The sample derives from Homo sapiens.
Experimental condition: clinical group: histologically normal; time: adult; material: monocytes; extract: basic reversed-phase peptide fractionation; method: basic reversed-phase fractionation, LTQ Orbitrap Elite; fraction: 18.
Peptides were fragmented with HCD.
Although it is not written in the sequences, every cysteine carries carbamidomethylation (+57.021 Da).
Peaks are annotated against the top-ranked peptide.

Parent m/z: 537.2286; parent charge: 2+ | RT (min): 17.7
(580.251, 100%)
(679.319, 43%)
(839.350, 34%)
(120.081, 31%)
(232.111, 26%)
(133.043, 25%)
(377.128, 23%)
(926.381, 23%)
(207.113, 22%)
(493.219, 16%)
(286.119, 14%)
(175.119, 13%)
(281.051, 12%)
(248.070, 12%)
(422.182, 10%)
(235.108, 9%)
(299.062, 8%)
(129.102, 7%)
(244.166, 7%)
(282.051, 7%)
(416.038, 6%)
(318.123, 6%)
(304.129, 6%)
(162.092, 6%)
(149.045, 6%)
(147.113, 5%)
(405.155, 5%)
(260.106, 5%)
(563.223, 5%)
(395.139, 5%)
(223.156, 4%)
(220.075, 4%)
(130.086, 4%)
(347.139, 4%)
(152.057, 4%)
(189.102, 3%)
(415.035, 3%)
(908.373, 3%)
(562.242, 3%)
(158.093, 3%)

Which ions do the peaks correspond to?
y1 +R at 175.119; y3 +SC at 422.182; y4 +A at 493.219; y5 +S at 580.251; y6 +V at 679.319; y7 +C at 839.350; y8 +S at 926.381; b2 +FS at 235.108; b3 +C at 395.139; y1-NH3 at 158.093; y2-NH3 at 318.123; y3-NH3 at 405.155; y5-H2O at 562.242; y8-H2O at 908.373; b3-H2O at 377.128; b5-H2O at 563.223; a2 at 207.113; int(SC-CO) at 220.075; int(CV-CO) at 232.111; int(SC) at 248.070; int(CV) at 260.106; int(SCV) at 347.139; F immonium at 120.081; C(cam) immonium at 133.043

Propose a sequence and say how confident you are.
FSCVSASCR [high]

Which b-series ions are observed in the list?
b2 and b3.